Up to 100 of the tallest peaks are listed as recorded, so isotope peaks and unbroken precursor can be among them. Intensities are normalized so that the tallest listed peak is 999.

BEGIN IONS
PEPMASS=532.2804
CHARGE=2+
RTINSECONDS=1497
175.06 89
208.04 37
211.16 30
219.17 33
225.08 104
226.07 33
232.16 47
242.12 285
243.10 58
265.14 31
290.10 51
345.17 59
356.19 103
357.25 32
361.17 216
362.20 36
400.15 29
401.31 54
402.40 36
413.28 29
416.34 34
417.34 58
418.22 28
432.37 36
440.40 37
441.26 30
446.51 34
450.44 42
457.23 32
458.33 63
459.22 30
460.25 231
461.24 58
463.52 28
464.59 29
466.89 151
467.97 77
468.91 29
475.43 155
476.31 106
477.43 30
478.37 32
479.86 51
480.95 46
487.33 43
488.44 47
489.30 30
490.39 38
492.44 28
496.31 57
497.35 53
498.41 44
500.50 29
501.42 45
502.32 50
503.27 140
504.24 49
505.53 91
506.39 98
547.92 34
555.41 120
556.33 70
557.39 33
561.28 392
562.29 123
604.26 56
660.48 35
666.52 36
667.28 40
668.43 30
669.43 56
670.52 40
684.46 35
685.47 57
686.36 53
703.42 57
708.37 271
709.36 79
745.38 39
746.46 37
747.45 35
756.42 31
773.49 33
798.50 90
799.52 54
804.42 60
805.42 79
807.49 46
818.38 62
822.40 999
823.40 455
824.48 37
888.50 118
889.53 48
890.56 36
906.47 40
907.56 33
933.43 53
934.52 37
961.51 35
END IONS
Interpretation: LQNFTVADR [very strong]
Formula: C46H74N14O15
Bonds covered: 7 of 8
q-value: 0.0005
Peak annotations:
mz,ion
175.06,y1
225.08,b2-NH3
242.12,b2
290.10,y2
356.19,b3
357.25,b3 13C
361.17,y3
362.20,y3 13C
460.25,y4
461.24,y4 13C
466.89,y8-H2O²⁺
503.27,b4
504.24,b4 13C
561.28,y5
562.29,y5 13C
604.26,b5
703.42,b6
708.37,y6
709.36,y6 13C
756.42,b7-H2O
804.42,y7-H2O
805.42,y7-NH3
822.40,y7
823.40,y7 13C
933.43,y8-NH3
934.52,y8-NH3 13C

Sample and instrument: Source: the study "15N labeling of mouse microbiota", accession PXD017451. Recorded for this sample: organism: Mus musculus gut microbiota; material: stool; treatment: 15N-labelled diet; mixture: labelled sample plus unlabelled day 0 reference. The digestion used trypsin. Run on LTQ Orbitrap Elite, fragmented with CID. Fragment masses are of low resolution, good to about 0.5 m/z.